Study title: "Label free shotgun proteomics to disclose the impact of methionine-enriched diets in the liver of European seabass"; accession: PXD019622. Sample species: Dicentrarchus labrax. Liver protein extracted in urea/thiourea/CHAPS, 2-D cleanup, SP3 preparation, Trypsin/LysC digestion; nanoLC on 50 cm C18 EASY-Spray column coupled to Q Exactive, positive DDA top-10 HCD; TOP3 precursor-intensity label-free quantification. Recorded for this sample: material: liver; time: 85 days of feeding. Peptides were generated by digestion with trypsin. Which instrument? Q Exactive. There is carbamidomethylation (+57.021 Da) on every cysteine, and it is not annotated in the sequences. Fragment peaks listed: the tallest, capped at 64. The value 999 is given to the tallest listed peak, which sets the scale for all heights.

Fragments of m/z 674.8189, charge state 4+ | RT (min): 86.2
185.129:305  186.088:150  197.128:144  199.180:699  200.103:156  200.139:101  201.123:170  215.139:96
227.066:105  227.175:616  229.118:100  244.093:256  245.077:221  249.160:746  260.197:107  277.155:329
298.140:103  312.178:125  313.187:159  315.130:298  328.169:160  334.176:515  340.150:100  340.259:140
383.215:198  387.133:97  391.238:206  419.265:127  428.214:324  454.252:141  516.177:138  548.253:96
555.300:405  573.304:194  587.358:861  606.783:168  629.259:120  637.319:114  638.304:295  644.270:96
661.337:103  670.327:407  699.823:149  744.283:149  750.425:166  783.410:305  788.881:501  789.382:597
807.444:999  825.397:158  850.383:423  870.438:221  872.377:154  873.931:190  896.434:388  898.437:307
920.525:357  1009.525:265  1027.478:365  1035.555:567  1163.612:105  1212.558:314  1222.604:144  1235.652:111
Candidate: LLKPECELDEAWGQEDLDTAAHR (near certain, 99%)
Modified residues: only the fixed ones
Chemical formula: C115H178N32O41S
Calculated monoisotopic mass: 2695.2548 Da
Share of listed intensity explained: 31%
Bond coverage: 12 of 22
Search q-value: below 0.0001
Measured neutral mass: 2695.246 Da
Peaks accounted for:
185.129:305 [unknown]  186.088:150 [unknown]  197.128:144 [unknown]  199.180:699 [a2]  200.103:156 [unknown]  200.139:101 [unknown]  201.123:170 [unknown]  215.139:96 [unknown]
227.066:105 [unknown]  227.175:616 [b2]  229.118:100 [unknown]  244.093:256 [unknown]  245.077:221 [unknown]  249.160:746 [unknown]  260.197:107 [unknown]  277.155:329 [unknown]
298.140:103 [unknown]  312.178:125 [y2]  313.187:159 [unknown]  315.130:298 [internal-GQE]  328.169:160 [unknown]  334.176:515 [unknown]  340.150:100 [unknown]  340.259:140 [unknown]
383.215:198 [y3]  387.133:97 [internal-PEC]  391.238:206 [unknown]  419.265:127 [unknown]  428.214:324 [unknown]  454.252:141 [y4]  516.177:138 [internal-PECE]  548.253:96 [unknown]
555.300:405 [y5]  573.304:194 [unknown]  587.358:861 [unknown]  606.783:168 [y11²⁺]  629.259:120 [internal-PECEL]  637.319:114 [unknown]  638.304:295 [unknown]  644.270:96 [unknown]
661.337:103 [unknown]  670.327:407 [y6]  699.823:149 [y12²⁺]  744.283:149 [internal-PECELD]  750.425:166 [unknown]  783.410:305 [y7]  788.881:501 [unknown]  789.382:597 [unknown]
807.444:999 [unknown]  825.397:158 [unknown]  850.383:423 [unknown]  870.438:221 [b7]  872.377:154 [unknown]  873.931:190 [unknown]  896.434:388 [unknown]  898.437:307 [y8]
920.525:357 [unknown]  1009.525:265 [unknown]  1027.478:365 [y9]  1035.555:567 [unknown]  1163.612:105 [unknown]  1212.558:314 [y11]  1222.604:144 [unknown]  1235.652:111 [unknown]
Probable second peptide in the scan: IAQDIGYPVMIK [z=2] - b2 185.129, y2 260.197, b3 313.187, y3 391.238, b4 428.214, y5 587.358, y6 750.425, y7 807.444, y8 920.525, y9 1035.555, y10 1163.612